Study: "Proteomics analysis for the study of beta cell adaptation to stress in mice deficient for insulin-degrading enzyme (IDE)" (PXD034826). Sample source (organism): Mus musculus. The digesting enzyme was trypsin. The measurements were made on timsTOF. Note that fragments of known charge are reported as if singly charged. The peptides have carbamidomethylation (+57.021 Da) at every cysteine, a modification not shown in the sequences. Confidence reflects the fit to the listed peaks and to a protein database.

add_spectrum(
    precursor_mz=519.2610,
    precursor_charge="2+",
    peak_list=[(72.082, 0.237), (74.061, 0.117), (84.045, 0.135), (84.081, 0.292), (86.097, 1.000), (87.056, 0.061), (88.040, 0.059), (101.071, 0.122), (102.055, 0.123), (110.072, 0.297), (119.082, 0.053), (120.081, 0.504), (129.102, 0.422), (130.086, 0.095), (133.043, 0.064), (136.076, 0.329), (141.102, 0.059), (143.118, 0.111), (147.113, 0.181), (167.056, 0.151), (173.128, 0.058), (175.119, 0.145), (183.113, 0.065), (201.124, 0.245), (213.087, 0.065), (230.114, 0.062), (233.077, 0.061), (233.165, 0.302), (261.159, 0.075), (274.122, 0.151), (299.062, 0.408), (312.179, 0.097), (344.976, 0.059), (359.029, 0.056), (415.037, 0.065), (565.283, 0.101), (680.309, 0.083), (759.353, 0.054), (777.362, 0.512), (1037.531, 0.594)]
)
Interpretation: IFPDTETSK
How sure: 99%
Elemental formula: C46H72N10O17
Monoisotopic mass: 1036.5077 Da
Explained intensity: 53%
Protein match: Trans-Golgi network integral membrane protein 2 (Tgoln2, Q62314)
Peak annotations:
147.113: y1+
565.283: y5+
680.309: y6+
777.362: y7+
261.159: b2+
129.102: y1-H2O+
130.086: y1-NH3+
759.353: y7-H2O+
233.165: a2+
74.061: T immonium
84.045: E-H2O immonium
84.081: K-NH3 immonium
86.097: L/I immonium
88.040: D immonium
102.055: E immonium
120.081: F immonium